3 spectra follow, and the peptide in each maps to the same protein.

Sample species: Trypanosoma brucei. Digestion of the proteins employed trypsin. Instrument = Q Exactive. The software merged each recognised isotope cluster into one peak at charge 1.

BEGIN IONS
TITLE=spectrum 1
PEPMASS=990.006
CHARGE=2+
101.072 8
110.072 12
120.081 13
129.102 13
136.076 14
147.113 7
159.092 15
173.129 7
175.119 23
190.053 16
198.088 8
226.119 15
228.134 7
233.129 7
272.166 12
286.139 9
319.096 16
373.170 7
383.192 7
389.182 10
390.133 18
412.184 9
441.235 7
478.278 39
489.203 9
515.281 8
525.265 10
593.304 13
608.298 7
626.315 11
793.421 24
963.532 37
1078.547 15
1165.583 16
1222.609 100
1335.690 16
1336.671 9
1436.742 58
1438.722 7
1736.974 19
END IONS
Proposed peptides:
- GSVEGITLGSDGLSIDFGVR 99%
Annotation:
ion	m/z
imm F	120.081
y(1)	175.119
b(3)-H2O	226.119
internal VEG	286.139
b(4)	373.170
b(5)-H2O	412.184
y(4)	478.278
b(6)-H2O	525.265
y(5)	593.304
b(7)-H2O	626.315
y(7)	793.421
y(9)	963.532
y(10)	1078.547
y(11)	1165.583
y(12)	1222.609
y(13)	1335.690
y(14)	1436.742

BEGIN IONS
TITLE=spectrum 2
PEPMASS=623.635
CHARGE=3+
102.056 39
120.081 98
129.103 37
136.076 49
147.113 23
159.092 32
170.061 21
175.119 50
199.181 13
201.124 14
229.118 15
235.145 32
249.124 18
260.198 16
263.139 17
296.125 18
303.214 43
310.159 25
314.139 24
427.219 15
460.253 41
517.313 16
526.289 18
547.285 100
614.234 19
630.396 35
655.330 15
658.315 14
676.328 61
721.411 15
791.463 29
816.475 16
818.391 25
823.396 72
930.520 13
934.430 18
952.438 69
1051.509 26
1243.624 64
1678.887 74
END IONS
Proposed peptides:
- VYEPDTLVEFESGVER 99%
Annotation:
ion	m/z
imm E	102.056
imm F	120.081
imm Y	136.076
y(1)	175.119
internal VE-CO	201.124
internal VE	229.118
a(2)	235.145
b(2)	263.139
internal PDTL	427.219
y(4)	460.253
internal PDTLV	526.289
y(5)	547.285
internal PDTLVE	655.330
y(6)-H2O	658.315
y(6)	676.328
b(7)	818.391
y(7)	823.396
y(8)-H2O	934.430
y(8)	952.438
y(9)	1051.509

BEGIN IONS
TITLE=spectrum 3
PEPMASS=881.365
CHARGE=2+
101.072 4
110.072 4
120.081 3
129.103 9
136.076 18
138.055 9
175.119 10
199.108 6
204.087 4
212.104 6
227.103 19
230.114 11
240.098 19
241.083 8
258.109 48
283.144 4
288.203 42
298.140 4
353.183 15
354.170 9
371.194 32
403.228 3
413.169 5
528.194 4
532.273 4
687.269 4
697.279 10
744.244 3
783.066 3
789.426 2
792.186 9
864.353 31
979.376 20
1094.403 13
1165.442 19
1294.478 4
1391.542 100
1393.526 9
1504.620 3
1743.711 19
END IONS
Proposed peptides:
- QELPEADDGC(cam)DEDLR 99%
Annotation:
ion	m/z
a(1)	101.072
y(1)	175.119
internal PE-CO	199.108
internal PE	227.103
a(2)	230.114
b(2)-H2O	240.098
b(2)-NH3	241.083
b(2)	258.109
y(2)	288.203
internal PEA	298.140
b(3)-H2O	353.183
b(3)-NH3	354.170
b(3)	371.194
y(3)	403.228
internal PEAD	413.169
internal PEADD	528.194
y(4)	532.273
y(12)-H2O++	687.269
y(7)	864.353
y(8)	979.376
y(9)	1094.403
y(10)	1165.442
y(11)	1294.478
y(12)	1391.542
y(13)	1504.620

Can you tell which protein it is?
Flagellar attachment zone protein 1 conserved domain-containing protein (1F7.250, Q586D0).